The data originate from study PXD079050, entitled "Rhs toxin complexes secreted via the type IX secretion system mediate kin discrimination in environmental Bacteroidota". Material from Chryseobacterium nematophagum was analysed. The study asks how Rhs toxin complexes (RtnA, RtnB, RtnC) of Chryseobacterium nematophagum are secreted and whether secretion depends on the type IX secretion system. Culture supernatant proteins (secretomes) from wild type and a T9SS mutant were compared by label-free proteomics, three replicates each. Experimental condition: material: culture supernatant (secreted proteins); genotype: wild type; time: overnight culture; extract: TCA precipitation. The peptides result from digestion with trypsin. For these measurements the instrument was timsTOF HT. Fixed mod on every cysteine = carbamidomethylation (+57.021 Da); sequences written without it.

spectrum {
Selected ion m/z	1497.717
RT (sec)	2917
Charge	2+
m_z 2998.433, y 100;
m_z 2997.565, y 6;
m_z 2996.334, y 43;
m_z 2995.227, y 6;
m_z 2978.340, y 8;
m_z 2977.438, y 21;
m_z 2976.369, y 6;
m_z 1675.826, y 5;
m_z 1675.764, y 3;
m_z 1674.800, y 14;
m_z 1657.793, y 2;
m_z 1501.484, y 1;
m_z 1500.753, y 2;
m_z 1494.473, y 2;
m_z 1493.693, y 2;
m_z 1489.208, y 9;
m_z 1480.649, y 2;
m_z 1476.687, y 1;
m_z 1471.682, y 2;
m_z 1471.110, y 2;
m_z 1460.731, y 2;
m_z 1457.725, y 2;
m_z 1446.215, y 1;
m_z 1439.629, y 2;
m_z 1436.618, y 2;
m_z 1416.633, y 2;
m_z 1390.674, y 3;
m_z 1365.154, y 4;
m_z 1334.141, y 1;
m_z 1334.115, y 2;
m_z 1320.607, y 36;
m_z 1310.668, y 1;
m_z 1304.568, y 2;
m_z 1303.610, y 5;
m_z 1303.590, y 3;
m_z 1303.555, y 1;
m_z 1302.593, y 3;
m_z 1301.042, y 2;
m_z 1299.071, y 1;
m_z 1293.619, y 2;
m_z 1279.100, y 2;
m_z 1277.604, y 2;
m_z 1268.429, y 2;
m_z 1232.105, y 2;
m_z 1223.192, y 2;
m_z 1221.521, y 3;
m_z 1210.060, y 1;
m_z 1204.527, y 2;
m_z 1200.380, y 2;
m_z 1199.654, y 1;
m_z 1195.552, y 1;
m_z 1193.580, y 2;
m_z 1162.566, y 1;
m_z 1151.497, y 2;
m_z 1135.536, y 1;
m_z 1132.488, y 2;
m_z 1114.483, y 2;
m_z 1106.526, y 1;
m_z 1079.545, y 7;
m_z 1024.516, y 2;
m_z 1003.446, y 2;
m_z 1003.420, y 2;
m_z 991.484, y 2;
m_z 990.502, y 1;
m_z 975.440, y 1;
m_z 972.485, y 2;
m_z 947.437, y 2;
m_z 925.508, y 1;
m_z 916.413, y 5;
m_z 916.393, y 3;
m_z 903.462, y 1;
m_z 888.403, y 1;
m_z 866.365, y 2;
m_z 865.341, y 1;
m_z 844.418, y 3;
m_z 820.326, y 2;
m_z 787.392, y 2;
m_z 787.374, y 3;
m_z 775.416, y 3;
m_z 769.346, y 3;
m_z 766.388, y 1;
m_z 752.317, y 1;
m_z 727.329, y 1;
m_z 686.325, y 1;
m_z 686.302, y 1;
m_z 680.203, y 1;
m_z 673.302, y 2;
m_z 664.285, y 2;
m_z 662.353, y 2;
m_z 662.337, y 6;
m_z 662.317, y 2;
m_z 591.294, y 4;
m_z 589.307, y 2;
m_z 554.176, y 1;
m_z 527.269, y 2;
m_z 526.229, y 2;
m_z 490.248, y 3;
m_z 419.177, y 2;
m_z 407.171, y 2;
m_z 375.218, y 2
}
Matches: {"TNINDQTESFAVPAECNLSQLATDEVK": "99%"}
Chemical formula: C125H200N34O49S
Monoisotopic mass: 2993.3924 Da
Cleavages seen: 13 of 26
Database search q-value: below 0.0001
Source protein: T9SS C-terminal target domain-containing protein (D1632_13320, A0A3M7L755)
Position in protein: 756-782
Taxon: Chryseobacterium nematophagum
Precursor neutral mass: 2993.419 Da
Order taken from the database: T1-Q6, F10-A11, P13-L18, E25-K27
Peak identities: {"y3": 375.218, "y4": 490.248, "y5": 591.294, "y6": 662.337, "b6": 686.302, "b7-H2O": 769.346, "y7": 775.416, "b7": 787.374, "a8": 888.403, "y8": 903.462, "b8": 916.393, "y9-H2O": 972.485, "y9": 990.502, "b9": 1003.420, "b10-H2O": 1132.488, "b11-NH3": 1204.527, "y22-H2O²⁺": 1210.060, "b11": 1221.521, "b12-H2O": 1302.593, "b12-NH3": 1303.590, "b12": 1320.607, "b14-NH3": 1471.682, "p-NH3²⁺": 1489.208, "y15-NH3": 1657.793, "y15": 1674.800}